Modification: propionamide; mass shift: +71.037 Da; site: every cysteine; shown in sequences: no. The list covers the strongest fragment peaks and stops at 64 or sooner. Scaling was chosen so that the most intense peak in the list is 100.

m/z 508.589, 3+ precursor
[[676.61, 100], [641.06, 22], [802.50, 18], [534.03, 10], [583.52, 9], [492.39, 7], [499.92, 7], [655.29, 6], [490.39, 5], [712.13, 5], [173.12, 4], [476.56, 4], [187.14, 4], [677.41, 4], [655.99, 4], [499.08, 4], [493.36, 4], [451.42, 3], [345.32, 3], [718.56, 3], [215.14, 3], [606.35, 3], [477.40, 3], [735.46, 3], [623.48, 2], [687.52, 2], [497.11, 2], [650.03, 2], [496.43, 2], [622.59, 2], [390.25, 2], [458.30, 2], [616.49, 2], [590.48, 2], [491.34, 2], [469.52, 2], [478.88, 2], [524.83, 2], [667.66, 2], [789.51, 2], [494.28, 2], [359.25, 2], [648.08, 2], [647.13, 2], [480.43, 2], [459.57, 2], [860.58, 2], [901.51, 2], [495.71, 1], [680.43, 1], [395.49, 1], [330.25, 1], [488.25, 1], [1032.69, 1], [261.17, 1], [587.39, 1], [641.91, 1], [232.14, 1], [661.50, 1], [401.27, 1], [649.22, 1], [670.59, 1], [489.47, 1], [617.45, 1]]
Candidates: {"TAADVEKEGMFIGR": "99%"}
Modified residues: none
Bonds covered: 8 of 13
Protein match: Leucine--tRNA ligase (leuS, Q182K8)
Protein positions: 297-310
Organism: Clostridioides difficile
Precursor neutral mass: 1522.745 Da
Stretches of unproven order: E6-G9, I12-R14
Peak assignments:
y2-NH3 215.14
y3 345.32
b5 458.30
y4 492.39
y9^2 534.03
y10^2 583.52
y5-NH3 606.35
y5 623.48
y11^2 641.06
y12^2 676.61
y13^2 712.13

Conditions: The sample analysed here came from Clostridioides difficile 630. The sample: strain: 630Δerm; material: cells; extract: cytosolic protein fraction; medium: brain heart infusion (BHI) complex medium; time: late exponential phase; internal standard: 15N-labelled cells grown on 15N-CDCM. The proteins underwent trypsin digestion. Instrument: LTQ Orbitrap Velos; fragmentation: CID. Fragment tolerance: 0.5 m/z.